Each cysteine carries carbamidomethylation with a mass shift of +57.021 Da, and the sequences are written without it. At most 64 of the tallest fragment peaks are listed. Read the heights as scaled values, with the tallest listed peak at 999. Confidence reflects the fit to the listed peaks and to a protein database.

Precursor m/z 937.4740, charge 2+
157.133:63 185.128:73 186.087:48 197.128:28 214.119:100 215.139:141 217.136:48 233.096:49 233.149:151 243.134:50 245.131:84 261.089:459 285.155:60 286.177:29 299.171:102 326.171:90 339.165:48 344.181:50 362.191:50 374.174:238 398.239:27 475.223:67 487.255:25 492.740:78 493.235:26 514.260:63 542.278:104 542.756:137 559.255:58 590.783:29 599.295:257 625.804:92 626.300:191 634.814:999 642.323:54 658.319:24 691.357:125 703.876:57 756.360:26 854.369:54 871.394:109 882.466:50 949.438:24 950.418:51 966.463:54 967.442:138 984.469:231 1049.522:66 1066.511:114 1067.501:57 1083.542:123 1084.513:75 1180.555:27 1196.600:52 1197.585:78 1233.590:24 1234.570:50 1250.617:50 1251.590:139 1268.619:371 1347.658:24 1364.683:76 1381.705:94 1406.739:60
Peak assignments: 233.149 = y2 +LT | 362.191 = y3 +E | 493.235 = y4 +M | 185.128 = b2 +AL | 286.177 = b3 +T | 514.260 = b5 +NN | 642.323 = b6 +Q | 756.360 = b7 +N | 871.394 = b8 +D | 984.469 = b9 +I | 1083.542 = b10 +V | 1197.585 = b11 +N | 1268.619 = b12 +A | 1381.705 = b13 +I | 215.139 = y2-H2O | 344.181 = y3-H2O | 475.223 = y4-H2O | 854.369 = b8-NH3 | 966.463 = b9-H2O | 967.442 = b9-NH3 | 1066.511 = b10-NH3 | 1180.555 = b11-NH3 | 1250.617 = b12-H2O | 1251.590 = b12-NH3 | 1364.683 = b13-NH3 | 157.133 = a2 | 285.155 = VNA internal | 299.171 = NAI internal | 374.174 = IME internal | 398.239 = IVNA internal | 487.255 = IMEL internal
Best candidate: ALTNNQNDIVNAIMELT
ID confidence: 0.99
Other contenders: none close
Formula: C78H132N22O29S; Mass error: +4.4 ppm; Cleavages seen: 13 of 16; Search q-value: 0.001; Specificity: one end was not made by the enzyme; Residues the ladder does not order: A1-L2, L16-T17

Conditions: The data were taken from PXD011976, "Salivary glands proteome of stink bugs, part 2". Organism of origin: Nezara viridula. Recorded for this sample: material: salivary glands; sex and stage: mature female; extract: soluble protein extract, trypsin digest. Digestion enzyme: trypsin. The measurements were made on Q Exactive Plus.